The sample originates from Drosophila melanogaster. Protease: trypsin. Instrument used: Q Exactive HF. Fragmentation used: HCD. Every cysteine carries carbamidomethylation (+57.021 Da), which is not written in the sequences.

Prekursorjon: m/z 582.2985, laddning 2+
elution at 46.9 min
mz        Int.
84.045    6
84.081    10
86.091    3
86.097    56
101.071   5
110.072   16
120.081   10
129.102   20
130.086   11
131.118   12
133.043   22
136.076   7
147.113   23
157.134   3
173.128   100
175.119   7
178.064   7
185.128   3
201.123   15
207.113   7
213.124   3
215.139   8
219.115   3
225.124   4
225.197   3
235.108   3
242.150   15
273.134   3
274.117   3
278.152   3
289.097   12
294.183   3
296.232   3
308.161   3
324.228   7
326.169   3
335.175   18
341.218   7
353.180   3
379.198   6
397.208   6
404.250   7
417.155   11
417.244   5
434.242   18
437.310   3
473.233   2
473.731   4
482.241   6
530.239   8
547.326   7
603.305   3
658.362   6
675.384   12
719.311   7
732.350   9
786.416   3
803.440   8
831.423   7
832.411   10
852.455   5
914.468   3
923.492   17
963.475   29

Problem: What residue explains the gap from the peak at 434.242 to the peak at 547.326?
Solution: Taking the difference yields 113.084, in agreement with leucine or isoleucine (L/I), residue mass 113.084.

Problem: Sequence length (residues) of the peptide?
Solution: The peptide is 10 residues long.

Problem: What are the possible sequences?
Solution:
1. SICQQIVGMK [99%]

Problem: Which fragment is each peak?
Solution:
- 147.113: y1
- 278.152: y2
- 335.175: y3
- 434.242: y4
- 547.326: y5
- 675.384: y6
- 803.440: y7
- 963.475: y8
- 482.241: y8²⁺
- 201.123: b2
- 129.102: y1-H2O
- 130.086: y1-NH3
- 658.362: y6-NH3
- 786.416: y7-NH3
- 473.731: y8-NH3²⁺
- 173.128: a2
- 242.150: QI internal
- 289.097: CQ internal
- 341.218: QIV internal
- 417.155: CQQ internal
- 530.239: ICQQ internal
- 84.045: Imm-Q-NH3
- 84.081: Imm-K-NH3
- 86.097: Imm-L/I
- 101.071: Imm-Q
- 133.043: Imm-C(cam)

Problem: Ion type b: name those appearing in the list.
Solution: b2.

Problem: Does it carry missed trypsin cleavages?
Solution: It has none.

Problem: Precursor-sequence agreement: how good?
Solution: Since the calculated m/z is 582.2992, the error works out to -1.2 ppm.